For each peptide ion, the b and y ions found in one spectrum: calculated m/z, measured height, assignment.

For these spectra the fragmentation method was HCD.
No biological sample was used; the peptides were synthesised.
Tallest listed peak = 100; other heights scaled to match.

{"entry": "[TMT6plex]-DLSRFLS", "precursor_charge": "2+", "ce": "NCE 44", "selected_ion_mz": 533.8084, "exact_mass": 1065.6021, "data": [[106.050, 6, "y1"], [219.134, 6, "y2"], [345.197, 67, "b1"], [351.211, 100, "b4++"], [424.745, 16, "b5++"], [458.281, 58, "b2"], [481.287, 7, "b6++"], [522.303, 6, "y4"], [545.313, 43, "b3"], [609.336, 9, "y5"], [722.420, 52, "y6"]]}

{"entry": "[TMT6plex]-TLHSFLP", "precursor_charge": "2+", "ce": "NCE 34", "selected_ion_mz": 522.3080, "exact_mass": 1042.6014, "data": [[116.071, 20, "y1"], [229.155, 11, "y2"], [331.218, 3, "b1"], [334.700, 100, "b4++"], [408.234, 48, "b5++"], [444.302, 14, "b2"], [464.776, 13, "b6++"], [581.361, 12, "b3"], [668.393, 14, "b4"], [815.461, 11, "b5"], [928.545, 4, "b6"]]}

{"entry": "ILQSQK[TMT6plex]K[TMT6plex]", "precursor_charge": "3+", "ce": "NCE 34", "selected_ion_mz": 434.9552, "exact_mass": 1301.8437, "data": [[227.175, 6, "b2"], [367.270, 9, "y2++"], [376.276, 49, "y1"], [431.300, 15, "y3++"], [474.816, 73, "y4++"], [538.845, 100, "y5++"], [595.387, 21, "y6++"]]}

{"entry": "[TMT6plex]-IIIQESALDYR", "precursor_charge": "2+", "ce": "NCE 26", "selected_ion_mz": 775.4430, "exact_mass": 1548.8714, "data": [[175.119, 5, "y1"], [338.182, 100, "y2"], [343.254, 16, "b1"], [453.209, 1, "y3"], [456.338, 12, "b2"], [569.422, 7, "b3"], [697.481, 4, "b4"], [724.362, 5, "y6"], [826.524, 6, "b5"], [853.405, 2, "y7"], [913.556, 2, "b6"], [981.464, 4, "y8"], [984.593, 3, "b7"], [1094.548, 5, "y9"], [1097.677, 3, "b8"], [1207.632, 8, "y10"], [1212.704, 39, "b9"], [1375.767, 1, "b10"]]}

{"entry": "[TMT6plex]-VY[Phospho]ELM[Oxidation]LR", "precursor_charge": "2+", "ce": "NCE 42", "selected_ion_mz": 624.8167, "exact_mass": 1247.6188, "data": [[175.119, 100, "y1"], [288.203, 32, "y2"], [329.239, 38, "b1"], [435.238, 1, "y3"], [548.323, 2, "y4"], [572.268, 24, "b2"], [701.311, 70, "b3"], [814.395, 36, "b4"], [961.430, 3, "b5"], [1074.514, 1, "b6"]]}

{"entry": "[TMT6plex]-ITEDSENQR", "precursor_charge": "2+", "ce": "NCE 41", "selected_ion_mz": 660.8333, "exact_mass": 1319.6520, "data": [[175.119, 43, "y1"], [343.254, 28, "b1"], [417.220, 28, "y3"], [444.302, 10, "b2"], [573.345, 21, "b3"], [633.295, 100, "y5"], [688.371, 67, "b4"], [748.322, 25, "y6"], [775.404, 29, "b5"], [877.365, 10, "y7"], [904.446, 23, "b6"], [978.412, 49, "y8"], [1018.489, 13, "b7"]]}